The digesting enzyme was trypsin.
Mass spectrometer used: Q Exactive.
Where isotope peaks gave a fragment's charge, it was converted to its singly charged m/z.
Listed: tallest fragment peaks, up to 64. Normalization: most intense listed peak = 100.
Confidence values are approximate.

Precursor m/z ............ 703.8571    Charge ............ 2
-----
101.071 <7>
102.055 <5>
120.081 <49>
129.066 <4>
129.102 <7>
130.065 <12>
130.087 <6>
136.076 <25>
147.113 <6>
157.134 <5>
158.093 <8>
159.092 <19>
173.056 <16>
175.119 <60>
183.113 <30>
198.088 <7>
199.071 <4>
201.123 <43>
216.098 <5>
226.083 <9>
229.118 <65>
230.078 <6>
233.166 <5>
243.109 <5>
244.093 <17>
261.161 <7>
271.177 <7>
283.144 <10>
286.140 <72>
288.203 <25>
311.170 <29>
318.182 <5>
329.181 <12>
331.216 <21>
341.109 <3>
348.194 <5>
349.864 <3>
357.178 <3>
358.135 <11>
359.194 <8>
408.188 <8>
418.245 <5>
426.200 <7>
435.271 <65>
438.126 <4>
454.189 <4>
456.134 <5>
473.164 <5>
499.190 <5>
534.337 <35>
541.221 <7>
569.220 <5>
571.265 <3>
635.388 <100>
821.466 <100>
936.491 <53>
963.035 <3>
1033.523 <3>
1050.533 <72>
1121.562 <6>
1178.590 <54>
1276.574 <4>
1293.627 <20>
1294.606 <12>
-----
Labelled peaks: none
Best match: no confident match